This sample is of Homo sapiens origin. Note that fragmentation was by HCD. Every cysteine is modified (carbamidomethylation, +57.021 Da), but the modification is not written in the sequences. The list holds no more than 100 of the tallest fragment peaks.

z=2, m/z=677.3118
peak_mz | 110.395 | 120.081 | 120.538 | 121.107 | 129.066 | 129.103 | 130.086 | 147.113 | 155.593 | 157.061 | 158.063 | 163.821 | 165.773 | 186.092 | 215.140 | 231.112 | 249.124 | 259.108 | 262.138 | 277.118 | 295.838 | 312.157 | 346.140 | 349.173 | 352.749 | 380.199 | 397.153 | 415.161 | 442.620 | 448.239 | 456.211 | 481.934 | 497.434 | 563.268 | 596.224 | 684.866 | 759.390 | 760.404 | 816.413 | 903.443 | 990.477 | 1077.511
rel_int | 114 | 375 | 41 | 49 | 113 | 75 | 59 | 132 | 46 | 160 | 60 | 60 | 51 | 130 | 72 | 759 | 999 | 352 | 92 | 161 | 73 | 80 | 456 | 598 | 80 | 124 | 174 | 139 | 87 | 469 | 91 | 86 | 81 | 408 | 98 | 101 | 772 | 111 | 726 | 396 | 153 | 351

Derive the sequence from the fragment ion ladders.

Charge 2+ and m/z 677.3118 put the neutral mass of the precursor at 1352.609 Da.

y series, read from the C-terminus, beginning at water plus a proton (19.018):
y1 147.113: +128.095 = K
y2 262.138: +115.025 = D
y3 349.173: +87.035 = S
y4 448.239: +99.066 = V
y5 563.268: +115.029 = perhaps D
y7 759.390: +196.122 = possibly P + V
y8 816.413: +57.023 = G
y9 903.443: +87.030 = S
y10 990.477: +87.034 = S
y11 1077.511: +87.034 = S
From: last y ion; to: whole peptide (MH+); difference: 276.11 = possibly E + F

Partial sequence: (276.11 Da)SSSG(196.122 Da)(115.029 Da)VSDK.

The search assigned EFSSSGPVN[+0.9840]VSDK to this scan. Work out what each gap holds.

276.11 Da is EF, whose residues add up to 276.111.
196.122 Da is PV, whose residues add up to 196.121.
115.029 Da is N[+0.9840], whose residues add up to 115.027.
Peptide mass: 1352.610 Da (calculated).

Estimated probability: 99%
Fragment ions:
- 147.113: y1
- 262.138: y2
- 349.173: y3
- 448.239: y4
- 563.268: y5
- 759.390: y7
- 380.199: y7++
- 816.413: y8
- 903.443: y9
- 990.477: y10
- 1077.511: y11
- 277.118: b2
- 129.103: y1-H2O
- 130.086: y1-NH3
- 259.108: b2-H2O
- 346.140: b3-H2O
- 249.124: a2
- 312.157: PVN[+0.9840] internal
- 120.081: immonium F